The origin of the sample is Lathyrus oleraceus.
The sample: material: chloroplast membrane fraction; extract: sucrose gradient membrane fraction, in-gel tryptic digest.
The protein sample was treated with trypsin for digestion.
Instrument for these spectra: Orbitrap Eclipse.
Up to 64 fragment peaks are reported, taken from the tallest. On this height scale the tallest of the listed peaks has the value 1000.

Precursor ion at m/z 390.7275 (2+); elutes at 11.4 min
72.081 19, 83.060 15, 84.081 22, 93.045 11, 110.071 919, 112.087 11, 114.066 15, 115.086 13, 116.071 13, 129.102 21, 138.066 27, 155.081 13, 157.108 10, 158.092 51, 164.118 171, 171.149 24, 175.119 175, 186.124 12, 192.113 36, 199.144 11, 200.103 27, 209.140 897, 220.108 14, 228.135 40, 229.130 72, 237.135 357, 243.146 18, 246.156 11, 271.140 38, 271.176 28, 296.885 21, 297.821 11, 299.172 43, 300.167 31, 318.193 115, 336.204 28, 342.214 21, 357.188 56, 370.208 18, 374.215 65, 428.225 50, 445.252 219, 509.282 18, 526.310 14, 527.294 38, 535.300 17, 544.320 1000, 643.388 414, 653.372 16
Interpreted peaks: 72.081 imm(V), 110.071 imm(H), 112.087 imm(R-NH3), 157.108 y1-H2O, 158.092 y1-NH3, 171.149 VV-CO internal, 175.119 y1, 199.144 VV internal, 200.103 AGA internal, 209.140 a2, 228.135 VAG internal, 229.130 y2-NH3, 237.135 b2, 246.156 y2, 271.140 AGAA internal, 299.172 VAGA internal, 300.167 y3-NH3, 318.193 b3-H2O, 336.204 b3, 357.188 y4-NH3, 374.215 y4, 428.225 y5-NH3, 445.252 y5, 527.294 y6-NH3, 535.300 b6, 544.320 y6, 643.388 y7
Matches: {"HVVAGAAR": "99%"}
Modified residues: none; Explained intensity: 90%; Taxon: Pisum sativum; Residues the ladder does not order: G5-A6